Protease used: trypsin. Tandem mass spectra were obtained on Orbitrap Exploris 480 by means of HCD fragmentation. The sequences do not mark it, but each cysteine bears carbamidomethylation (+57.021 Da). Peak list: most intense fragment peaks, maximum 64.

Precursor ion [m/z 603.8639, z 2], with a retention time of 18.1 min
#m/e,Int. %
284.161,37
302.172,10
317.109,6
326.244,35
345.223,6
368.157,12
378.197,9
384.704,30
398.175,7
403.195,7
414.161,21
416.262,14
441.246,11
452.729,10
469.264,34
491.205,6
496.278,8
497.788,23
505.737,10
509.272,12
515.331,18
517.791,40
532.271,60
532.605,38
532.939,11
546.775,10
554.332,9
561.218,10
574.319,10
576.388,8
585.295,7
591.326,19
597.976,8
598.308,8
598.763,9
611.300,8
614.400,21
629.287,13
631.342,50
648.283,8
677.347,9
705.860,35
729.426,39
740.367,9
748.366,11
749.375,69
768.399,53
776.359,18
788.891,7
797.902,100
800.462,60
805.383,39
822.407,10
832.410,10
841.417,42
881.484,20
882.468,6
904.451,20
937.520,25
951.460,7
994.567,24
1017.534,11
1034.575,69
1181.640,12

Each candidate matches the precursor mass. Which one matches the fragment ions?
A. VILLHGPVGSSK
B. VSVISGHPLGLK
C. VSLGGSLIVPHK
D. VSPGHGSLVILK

Answer: A
b and y ions that find a matching peak: 12 for A, 1 for B, 1 for C and 2 for D.

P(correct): 99%
Annotated peaks: 378.20 [y4], 574.32 [y6], 631.34 [y7], 768.40 [y8], 384.70 [y8^2+], 881.48 [y9], 441.25 [y9^2+], 994.57 [y10], 497.79 [y10^2+], 554.33 [y11^2+], 326.24 [b3], 576.39 [b5]
Apparently also in the isolation window: KSPSGGDFPHADVVAVAR/3 at m/z 603.98, with 345.22 [y3], 416.26 [y4], 515.33 [y5], 614.40 [y6], 629.29 [b7], 729.43 [y7], 776.36 [b8], 800.46 [y8], 937.52 [y9], 1034.58 [y10], 1181.64 [y11]